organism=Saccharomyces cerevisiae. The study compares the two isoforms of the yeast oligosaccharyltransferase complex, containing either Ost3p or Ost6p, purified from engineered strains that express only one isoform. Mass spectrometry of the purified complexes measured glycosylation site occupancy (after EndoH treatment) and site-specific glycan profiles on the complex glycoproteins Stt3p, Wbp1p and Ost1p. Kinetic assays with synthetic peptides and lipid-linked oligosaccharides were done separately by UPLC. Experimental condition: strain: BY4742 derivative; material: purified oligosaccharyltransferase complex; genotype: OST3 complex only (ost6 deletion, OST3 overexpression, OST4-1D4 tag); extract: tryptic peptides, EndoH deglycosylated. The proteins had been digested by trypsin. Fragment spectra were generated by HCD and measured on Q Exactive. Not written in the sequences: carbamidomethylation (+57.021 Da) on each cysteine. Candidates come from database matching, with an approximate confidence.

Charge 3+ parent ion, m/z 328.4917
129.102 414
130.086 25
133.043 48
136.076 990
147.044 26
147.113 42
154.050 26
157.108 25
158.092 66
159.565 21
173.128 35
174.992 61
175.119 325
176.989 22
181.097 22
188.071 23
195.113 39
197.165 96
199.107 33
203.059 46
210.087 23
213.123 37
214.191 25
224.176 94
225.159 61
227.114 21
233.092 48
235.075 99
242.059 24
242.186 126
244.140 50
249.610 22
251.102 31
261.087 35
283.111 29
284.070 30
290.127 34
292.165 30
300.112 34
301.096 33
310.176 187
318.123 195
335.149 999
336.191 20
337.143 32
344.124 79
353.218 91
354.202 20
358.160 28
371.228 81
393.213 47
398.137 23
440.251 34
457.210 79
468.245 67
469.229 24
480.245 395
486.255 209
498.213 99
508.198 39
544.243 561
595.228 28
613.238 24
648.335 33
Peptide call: KLEDYCR [99%]
Mods: only the fixed ones | Theoretical neutral mass: 982.4542 Da | Error: -1.0 ppm | Share of listed intensity explained: 55% | Cleavages seen: 5 of 6 | Precursor neutral mass: 982.453 Da
What each peak is:
129.102 414 ?
130.086 25 ?
133.043 48 immonium C(cam)
136.076 990 immonium Y
147.044 26 ?
147.113 42 ?
154.050 26 ?
157.108 25 y1-H2O
158.092 66 y1-NH3
159.565 21 y2-NH3 2+
173.128 35 ?
174.992 61 ?
175.119 325 y1
176.989 22 ?
181.097 22 ?
188.071 23 ?
195.113 39 ?
197.165 96 ?
199.107 33 ?
203.059 46 ?
210.087 23 ?
213.123 37 ?
214.191 25 a2
224.176 94 b2-H2O
225.159 61 b2-NH3
227.114 21 ?
233.092 48 ?
235.075 99 ?
242.059 24 ?
242.186 126 b2
244.140 50 ?
249.610 22 y3 2+
251.102 31 ?
261.087 35 ?
283.111 29 ?
284.070 30 ?
290.127 34 ?
292.165 30 ?
300.112 34 ?
301.096 33 ?
310.176 187 ?
318.123 195 y2-NH3
335.149 999 y2
336.191 20 ?
337.143 32 ?
344.124 79 ?
353.218 91 b3-H2O
354.202 20 b3-NH3
358.160 28 internal LED
371.228 81 b3
393.213 47 ?
398.137 23 ?
440.251 34 ?
457.210 79 ?
468.245 67 b4-H2O
469.229 24 b4-NH3
480.245 395 ?
486.255 209 b4
498.213 99 y3
508.198 39 ?
544.243 561 ?
595.228 28 y4-H2O
613.238 24 y4
648.335 33 ?